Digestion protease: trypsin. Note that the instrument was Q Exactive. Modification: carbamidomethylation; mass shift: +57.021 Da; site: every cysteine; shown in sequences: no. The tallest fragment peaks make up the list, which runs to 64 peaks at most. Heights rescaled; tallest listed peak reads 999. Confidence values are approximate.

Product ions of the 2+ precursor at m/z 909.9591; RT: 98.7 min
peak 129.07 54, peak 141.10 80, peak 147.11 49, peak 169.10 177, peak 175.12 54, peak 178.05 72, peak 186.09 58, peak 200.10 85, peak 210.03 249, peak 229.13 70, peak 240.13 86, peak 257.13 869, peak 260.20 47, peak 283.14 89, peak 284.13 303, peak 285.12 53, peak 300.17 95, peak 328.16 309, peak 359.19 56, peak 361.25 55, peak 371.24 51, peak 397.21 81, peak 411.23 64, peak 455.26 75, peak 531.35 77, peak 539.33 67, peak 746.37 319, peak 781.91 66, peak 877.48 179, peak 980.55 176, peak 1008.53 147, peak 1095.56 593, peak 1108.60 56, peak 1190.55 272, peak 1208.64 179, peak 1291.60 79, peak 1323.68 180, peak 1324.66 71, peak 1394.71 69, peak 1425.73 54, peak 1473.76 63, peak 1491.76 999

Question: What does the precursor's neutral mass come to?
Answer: 1817.904 Da, obtained as 2 × (m/z − 1.00728).

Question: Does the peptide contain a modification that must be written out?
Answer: No modification to report.

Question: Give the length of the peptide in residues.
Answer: 18 residues in total.

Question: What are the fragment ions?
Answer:
m/z 147.11: y1
m/z 260.20: y2
m/z 361.25: y3
m/z 531.35: y5
m/z 877.48: y8
m/z 1008.53: y9
m/z 1095.56: y10
m/z 1208.64: y11
m/z 1323.68: y12
m/z 1394.71: y13
m/z 1491.76: y14
m/z 746.37: y14(2+)
m/z 781.91: y15(2+)
m/z 129.07: b2
m/z 257.13: b3
m/z 328.16: b4
m/z 1473.76: y14-H2O
m/z 229.13: a3
m/z 300.17: a4
m/z 141.10: int AP-CO
m/z 169.10: int AP
m/z 186.09: int GQ
m/z 200.10: int QA
m/z 240.13: int APA
m/z 284.13: int PAD
m/z 397.21: int PADI

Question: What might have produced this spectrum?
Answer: AGQAPADISMMSQVATLK [very high, 99%]

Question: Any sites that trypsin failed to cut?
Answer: The peptide contains none.